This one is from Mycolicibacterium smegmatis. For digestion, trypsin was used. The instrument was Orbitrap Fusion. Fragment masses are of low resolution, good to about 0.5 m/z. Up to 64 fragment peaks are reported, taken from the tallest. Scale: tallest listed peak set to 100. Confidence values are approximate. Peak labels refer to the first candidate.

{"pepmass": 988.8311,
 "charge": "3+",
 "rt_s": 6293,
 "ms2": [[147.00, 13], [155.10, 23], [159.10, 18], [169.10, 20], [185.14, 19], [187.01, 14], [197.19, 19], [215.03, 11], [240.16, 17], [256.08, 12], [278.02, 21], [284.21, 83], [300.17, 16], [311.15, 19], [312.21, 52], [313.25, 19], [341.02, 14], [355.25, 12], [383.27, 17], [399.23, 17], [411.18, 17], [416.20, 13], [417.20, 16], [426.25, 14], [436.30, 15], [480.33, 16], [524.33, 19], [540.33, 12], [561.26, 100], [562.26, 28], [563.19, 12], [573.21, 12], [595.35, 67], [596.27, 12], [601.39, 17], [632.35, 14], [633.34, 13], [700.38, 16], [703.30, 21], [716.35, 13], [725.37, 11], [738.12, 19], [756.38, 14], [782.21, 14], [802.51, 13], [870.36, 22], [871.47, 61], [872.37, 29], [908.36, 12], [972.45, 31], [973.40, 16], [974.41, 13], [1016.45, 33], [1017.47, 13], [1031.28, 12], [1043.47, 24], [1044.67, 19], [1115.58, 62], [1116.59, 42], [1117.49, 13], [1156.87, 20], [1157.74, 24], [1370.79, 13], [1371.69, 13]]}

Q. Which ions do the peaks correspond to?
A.
y1: 147.00
imm W: 159.10
y2: 278.02
b3: 416.20
y8++: 436.30
y4: 561.26
y4 isotope: 562.26
y5: 632.35
y6: 703.30
b7 or y7-H2O: 756.38
y8: 871.47
y8 isotope: 872.37
y9: 972.45
y9 isotope: 973.40
b9: 1016.45
b9 isotope: 1017.47
y10: 1043.47
b10: 1115.58
b10 isotope: 1116.59
y13: 1370.79
y13 isotope: 1371.69

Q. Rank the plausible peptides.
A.
  FMHPGDALFVPGEPVDVLATPAAAPWMK - 99%

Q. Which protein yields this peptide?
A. Beta-lactamase-like protein (MSMEI_5676, I7GEX7), residues 187 to 214 (not unique: other genes encoding it, 1).

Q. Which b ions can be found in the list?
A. b3, b9 and b10.

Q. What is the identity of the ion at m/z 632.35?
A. m/z 632.35: y5, the last 5 residues (APWMK), charge 1+.